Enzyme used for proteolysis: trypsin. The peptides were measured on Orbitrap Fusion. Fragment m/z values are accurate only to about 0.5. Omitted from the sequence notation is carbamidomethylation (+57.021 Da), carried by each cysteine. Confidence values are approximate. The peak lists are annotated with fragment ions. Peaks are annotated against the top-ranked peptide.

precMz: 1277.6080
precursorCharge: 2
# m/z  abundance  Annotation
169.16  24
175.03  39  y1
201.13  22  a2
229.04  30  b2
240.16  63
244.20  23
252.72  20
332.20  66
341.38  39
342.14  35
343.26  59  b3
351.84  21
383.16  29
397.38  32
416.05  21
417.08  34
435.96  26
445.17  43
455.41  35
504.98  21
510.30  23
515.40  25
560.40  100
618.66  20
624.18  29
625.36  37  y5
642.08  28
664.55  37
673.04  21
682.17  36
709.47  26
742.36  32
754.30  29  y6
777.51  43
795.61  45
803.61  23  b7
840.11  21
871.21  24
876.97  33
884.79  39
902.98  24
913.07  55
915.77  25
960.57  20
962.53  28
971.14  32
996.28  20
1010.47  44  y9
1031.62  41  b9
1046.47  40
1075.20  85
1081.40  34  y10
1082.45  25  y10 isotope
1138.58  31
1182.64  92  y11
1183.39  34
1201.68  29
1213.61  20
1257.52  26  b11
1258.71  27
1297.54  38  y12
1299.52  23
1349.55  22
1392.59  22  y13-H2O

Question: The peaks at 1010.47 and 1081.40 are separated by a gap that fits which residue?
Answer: A residue mass of 71.04, that of alanine (A), matches the observed gap of 70.93.

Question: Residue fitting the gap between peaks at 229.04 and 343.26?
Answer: The spacing comes out at 114.22. That corresponds to asparagine (N), residue mass 114.04.

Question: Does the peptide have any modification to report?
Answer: No, nothing to report.

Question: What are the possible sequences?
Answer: IDNEPAYLDILDTAGQAEFTAMR - 99%

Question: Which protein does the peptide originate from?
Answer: GTP-binding protein Rit2 (Rit2, Q5BJQ5), residues 63 to 85.

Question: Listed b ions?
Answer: b2, b3, b7, b9 and b11.